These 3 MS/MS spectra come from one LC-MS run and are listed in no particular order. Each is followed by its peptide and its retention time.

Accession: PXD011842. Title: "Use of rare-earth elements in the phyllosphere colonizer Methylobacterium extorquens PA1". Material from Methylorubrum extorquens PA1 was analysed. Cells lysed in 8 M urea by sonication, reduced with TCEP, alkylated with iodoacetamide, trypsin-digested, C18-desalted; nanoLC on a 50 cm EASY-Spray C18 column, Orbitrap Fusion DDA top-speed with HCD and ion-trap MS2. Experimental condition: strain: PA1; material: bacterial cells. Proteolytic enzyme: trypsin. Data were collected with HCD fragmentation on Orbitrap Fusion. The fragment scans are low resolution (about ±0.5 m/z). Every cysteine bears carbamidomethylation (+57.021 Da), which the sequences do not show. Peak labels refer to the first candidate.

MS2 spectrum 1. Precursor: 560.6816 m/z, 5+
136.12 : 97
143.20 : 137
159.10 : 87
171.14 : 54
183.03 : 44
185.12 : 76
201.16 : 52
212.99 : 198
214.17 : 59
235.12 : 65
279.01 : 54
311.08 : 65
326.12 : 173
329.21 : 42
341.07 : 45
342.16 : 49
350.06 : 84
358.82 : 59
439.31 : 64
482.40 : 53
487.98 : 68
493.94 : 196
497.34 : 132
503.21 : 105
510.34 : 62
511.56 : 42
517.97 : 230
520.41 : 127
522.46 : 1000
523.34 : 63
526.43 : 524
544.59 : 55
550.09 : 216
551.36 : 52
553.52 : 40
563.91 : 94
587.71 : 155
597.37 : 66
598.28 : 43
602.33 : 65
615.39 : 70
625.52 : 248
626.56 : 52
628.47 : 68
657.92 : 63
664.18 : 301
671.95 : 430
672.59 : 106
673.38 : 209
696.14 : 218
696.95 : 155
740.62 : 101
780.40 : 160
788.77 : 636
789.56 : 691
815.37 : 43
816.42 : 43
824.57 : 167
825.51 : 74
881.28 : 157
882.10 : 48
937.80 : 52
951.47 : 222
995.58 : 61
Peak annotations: 329.21 is y3; 563.91 is y10++; 628.47 is y11++; 671.95 is y12++; 740.62 is y13++; 493.94 is y13+++; 788.77 is y14++; 526.43 is y14+++; 550.09 is y15+++; 587.71 is y16+++; 625.52 is y17+++; 159.10 is b2; 615.39 is b7; 341.07 is b4-H2O; 696.14 is y19+++ or b8-H2O; 824.57 is y15++ or b24+++
Matches:
#1 GTEAQAGVPDLLAPHSESTQSTHRPGR (99%)
Recorded at 36.3 min

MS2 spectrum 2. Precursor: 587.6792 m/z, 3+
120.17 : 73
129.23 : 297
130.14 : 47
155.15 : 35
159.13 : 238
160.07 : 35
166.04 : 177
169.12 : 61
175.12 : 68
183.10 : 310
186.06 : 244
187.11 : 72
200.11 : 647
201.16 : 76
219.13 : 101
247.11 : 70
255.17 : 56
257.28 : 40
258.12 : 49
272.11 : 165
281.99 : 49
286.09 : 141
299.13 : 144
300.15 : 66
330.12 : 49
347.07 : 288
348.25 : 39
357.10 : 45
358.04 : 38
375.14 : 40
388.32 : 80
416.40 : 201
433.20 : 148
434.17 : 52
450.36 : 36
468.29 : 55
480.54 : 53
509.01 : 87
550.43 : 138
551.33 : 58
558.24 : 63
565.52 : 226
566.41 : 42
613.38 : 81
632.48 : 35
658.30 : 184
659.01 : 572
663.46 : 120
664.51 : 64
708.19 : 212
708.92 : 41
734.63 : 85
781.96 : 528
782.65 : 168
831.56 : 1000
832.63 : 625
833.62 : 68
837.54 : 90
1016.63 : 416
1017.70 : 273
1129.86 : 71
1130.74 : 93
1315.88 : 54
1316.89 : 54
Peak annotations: 175.12 is y1; 550.43 is y4; 663.46 is y5; 734.63 is y6; 831.56 is y7; 416.40 is y7++; 480.54 is y8++; 1016.63 is y9; 509.01 is y9++; 1129.86 is y10; 565.52 is y10++; 1315.88 is y11; 658.30 is y11++; 708.19 is y12++; 781.96 is y13++; 200.11 is b2; 347.07 is b3; 632.48 is b5; 257.28 is y2-NH3; 183.10 is b2-NH3; 330.12 is b3-NH3; 120.17 is Imm-F; 159.13 is Imm-W; 551.33 is y4 isotope; 664.51 is y5 isotope; 832.63 is y7 isotope; 1017.70 is y9 isotope; 1316.89 is y11 isotope
Matches:
#1 AQFVWLGKPAIYLVR (99%)
Recorded at 78.8 min

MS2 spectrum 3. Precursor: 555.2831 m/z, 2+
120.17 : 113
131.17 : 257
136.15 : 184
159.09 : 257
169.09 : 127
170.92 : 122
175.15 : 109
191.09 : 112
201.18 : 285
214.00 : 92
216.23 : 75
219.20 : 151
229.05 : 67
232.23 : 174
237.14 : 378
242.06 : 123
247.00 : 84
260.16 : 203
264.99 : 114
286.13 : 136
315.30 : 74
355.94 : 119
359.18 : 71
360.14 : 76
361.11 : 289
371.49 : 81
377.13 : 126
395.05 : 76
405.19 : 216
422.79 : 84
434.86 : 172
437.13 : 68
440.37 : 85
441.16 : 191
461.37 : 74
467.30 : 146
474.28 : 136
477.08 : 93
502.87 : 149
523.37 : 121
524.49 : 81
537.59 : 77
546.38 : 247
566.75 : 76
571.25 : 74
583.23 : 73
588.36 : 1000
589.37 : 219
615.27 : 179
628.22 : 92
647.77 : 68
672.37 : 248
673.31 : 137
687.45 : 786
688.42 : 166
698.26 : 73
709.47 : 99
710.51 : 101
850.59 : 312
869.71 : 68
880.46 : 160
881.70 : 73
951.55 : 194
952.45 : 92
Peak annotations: 175.15 is y1; 361.11 is y3; 474.28 is y4; 588.36 is y5; 687.45 is y6; 850.59 is y7; 951.55 is y8; 159.09 is b2; 260.16 is b3; 571.25 is y5-NH3; 405.19 is b4-H2O; 131.17 is a2; 232.23 is y2 or a3; 546.38 is prec-H2O++; 136.15 is Imm-Y; 589.37 is y5 isotope; 688.42 is y6 isotope; 952.45 is y8 isotope
Matches:
#1 SATYVNLEGR (99%)
Recorded at 36.8 min